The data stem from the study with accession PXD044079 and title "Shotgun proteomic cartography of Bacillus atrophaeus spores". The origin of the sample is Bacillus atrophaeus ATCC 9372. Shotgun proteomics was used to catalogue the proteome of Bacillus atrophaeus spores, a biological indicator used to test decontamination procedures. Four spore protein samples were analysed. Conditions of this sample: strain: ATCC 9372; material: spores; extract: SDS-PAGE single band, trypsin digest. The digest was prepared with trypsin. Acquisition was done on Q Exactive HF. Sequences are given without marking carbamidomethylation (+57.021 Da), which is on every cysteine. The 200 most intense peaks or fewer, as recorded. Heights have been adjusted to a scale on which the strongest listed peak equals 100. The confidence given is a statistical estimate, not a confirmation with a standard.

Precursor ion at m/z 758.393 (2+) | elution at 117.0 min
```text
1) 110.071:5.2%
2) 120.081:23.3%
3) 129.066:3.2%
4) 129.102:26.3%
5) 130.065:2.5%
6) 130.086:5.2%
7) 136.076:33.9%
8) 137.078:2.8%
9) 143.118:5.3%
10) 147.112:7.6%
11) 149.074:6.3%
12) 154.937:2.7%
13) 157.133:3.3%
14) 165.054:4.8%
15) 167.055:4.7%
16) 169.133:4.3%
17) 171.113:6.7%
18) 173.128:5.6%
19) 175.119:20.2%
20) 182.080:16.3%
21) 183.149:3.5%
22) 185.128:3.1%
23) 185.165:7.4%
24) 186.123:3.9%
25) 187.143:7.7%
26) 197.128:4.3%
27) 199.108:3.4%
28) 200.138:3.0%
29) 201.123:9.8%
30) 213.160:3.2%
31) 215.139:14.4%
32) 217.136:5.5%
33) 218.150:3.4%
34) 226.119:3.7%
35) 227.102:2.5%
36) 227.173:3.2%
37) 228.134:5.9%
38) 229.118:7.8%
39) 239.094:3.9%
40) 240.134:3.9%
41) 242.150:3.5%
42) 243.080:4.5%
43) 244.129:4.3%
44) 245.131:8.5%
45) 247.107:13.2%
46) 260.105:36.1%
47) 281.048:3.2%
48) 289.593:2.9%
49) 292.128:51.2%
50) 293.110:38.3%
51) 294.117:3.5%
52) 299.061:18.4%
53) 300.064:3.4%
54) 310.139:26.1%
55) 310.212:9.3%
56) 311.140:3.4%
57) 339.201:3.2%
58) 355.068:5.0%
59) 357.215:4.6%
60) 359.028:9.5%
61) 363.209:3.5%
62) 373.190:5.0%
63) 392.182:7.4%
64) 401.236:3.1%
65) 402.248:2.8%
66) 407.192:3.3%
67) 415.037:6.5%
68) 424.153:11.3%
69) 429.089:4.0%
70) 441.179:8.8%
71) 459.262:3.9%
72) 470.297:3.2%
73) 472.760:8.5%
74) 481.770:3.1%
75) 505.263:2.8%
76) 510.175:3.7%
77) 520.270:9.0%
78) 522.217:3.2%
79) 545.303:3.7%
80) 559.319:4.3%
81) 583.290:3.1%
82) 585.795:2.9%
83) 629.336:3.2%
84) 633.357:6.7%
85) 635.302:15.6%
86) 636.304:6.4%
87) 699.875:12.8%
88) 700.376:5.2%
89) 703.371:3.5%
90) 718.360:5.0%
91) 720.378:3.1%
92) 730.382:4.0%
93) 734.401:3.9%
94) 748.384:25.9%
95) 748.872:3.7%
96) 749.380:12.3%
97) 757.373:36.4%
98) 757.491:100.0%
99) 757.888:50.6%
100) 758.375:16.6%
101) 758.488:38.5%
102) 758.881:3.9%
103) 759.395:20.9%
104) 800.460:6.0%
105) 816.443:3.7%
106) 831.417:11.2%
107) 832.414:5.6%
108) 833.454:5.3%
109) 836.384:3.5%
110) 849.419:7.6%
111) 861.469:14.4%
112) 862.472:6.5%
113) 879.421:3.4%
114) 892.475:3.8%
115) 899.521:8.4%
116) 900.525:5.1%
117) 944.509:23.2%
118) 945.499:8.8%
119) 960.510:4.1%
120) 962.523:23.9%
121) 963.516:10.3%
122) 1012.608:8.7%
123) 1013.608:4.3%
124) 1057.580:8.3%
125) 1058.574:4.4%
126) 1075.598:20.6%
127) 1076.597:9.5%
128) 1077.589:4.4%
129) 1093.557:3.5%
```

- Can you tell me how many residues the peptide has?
  Length: 12 residues.

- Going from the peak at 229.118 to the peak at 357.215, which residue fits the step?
  A residue mass of 128.095, that of lysine (K), matches the observed gap of 128.097.

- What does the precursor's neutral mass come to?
  The value is 1514.771 Da, the product of (m/z − 1.00728) and 2.

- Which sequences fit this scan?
  LDKYDILTLMQY (0.99)

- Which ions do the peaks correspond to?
  imm. Y 136.076, imm. Y iso1 137.078, y1 182.080, a2 201.123, b2 229.118, y2-H2O 292.128, y2-NH3 293.110, y2-NH3 iso1 294.117, y2 310.139, y2 iso1 311.140, b3-H2O 339.201, b3 357.215, int LMQ 373.190, int YDI 392.182, int DKY 407.192, y3-NH3 424.153, y3 441.179, int LTLM 459.262, b8-H2O^2+ 472.760, b8^2+ 481.770, int YDIL 505.263, b4 520.270, int DKYD 522.217, b5 635.302, b5 iso1 636.304, b6-H2O 730.382, b6 748.384, b7 861.469, b7 iso1 862.472, b8-H2O 944.509, b8-NH3 945.499, b8 962.523, b9-H2O 1057.580, b9-H2O iso1 1058.574, b9 1075.598, b9 iso1 1076.597